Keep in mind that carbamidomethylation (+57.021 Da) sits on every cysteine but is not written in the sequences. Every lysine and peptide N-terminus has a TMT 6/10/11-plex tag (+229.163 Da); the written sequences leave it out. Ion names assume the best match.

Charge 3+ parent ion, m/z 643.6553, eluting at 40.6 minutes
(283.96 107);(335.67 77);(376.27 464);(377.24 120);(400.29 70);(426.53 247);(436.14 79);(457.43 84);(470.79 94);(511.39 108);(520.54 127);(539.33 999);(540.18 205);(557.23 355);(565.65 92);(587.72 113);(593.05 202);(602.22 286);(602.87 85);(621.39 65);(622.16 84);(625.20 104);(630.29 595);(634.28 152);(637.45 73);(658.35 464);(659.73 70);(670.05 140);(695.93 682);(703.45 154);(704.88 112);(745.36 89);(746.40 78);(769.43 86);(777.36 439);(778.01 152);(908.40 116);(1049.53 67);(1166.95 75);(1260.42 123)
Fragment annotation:
376.27,y1 +K
539.33,y2 +Y
335.67,y3++ +M
400.29,y4++ +E
587.72,y7++ +DME
557.23,b3 +NNV
658.35,b4 +T
436.14,b6++ +PD
565.65,b8++ +ME
630.29,b9++ +E
695.93,b10++ +M
777.36,b11++ +Y
621.39,b9-H2O++
377.24,y1 isotope
540.18,y2 isotope
Likeliest peptide: NNVTPDMEEMYK
Estimated confidence: 99%
Other contenders: none in contention
Calculated mass: 1927.9425 Da | Precursor error: +0.8 ppm | Intensity explained: 62% | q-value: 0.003 | Protein's organism: Mus musculus | Residues the ladder does not order: N1-V3, M7-E8

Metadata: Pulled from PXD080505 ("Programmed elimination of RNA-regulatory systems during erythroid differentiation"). Organisms in this study: Homo sapiens and Mus musculus. Conditions of this sample: material: sorted blood reticulocytes; method: TMT multiplexed, SPS-MS3 with FAIMS; fraction: BPRP fraction 09. Protein cleavage by trypsin. Spectra were acquired by CID fragmentation. Fragment m/z values are accurate only to about 0.5.